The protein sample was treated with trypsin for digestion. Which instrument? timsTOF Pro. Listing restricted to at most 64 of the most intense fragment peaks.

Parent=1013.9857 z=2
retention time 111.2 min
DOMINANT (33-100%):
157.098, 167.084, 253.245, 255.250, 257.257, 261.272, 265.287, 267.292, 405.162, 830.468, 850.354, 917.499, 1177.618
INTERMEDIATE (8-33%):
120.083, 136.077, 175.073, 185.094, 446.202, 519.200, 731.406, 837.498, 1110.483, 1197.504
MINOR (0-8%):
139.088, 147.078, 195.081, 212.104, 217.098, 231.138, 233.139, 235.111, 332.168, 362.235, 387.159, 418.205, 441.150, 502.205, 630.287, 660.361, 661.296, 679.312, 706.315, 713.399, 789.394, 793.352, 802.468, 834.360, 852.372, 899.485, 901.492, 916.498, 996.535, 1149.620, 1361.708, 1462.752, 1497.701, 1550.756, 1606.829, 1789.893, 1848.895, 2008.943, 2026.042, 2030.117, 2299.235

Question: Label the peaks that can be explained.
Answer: 120.083 immonium F, 136.077 immonium Y, 147.078 internal-SS-28, 175.073 internal-SS, 212.104 internal-NP, 362.235 b1, 405.162 y4, 446.202 internal-PSFN, 519.200 y5, 630.287 internal-PSFNPS, 660.361 b5, 706.315 internal-PYPSFN, 713.399 b6-18, 731.406 b6, 802.468 a7, 830.468 b7, 850.354 y8, 899.485 b8-18, 917.499 b8, 996.535 b9-18, 1110.483 y10, 1149.620 a10, 1177.618 b10, 1197.504 y11, 1361.708 b12, 1789.893 b16-17

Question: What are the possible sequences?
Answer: (tmtpro)-GGPGSAVSPYPSFNPSSD
Probability correct: 99%
Competing matches: none

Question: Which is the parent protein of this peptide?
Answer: Annexin (Anxa1, G3I5L3), residues 30 to 47 (other genes whose proteins hold it: 1).

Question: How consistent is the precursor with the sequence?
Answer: The m/z should be 1013.9875 in theory, so the error is -1.8 ppm.

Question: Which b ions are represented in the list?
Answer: b1, b5, b6, b7, b8, b10 and b12.

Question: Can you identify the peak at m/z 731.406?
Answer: m/z 731.406 is identified as b6, representing the first 6 residues (GGPGSA), charge 1+.